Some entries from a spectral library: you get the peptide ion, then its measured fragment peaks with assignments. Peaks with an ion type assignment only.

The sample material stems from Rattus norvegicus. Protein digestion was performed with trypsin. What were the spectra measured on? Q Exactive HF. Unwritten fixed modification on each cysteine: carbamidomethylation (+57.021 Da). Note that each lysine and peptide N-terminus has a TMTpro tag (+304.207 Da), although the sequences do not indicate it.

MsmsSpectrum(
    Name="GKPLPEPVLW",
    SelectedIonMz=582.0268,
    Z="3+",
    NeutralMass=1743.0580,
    ms2=[(159.0918, 10, "Imm-W"), (169.1337, 14, "internal PV-CO"), (197.1286, 8, "internal PV"), (205.0973, 22, "y1"), (227.1029, 9, "internal PE"), (305.2148, 10, "whole tag"), (318.1815, 14, "y2"), (324.1569, 7, "internal PEP"), (794.5387, 25, "b2"), (976.6805, 21, "a4"), (1004.6760, 77, "b4"), (1202.7765, 18, "a6"), (1230.7715, 100, "b6"), (1327.8254, 15, "b7"), (1398.8979, 8, "a8"), (1426.8947, 9, "b8")]
)
Confidence in the match: very strong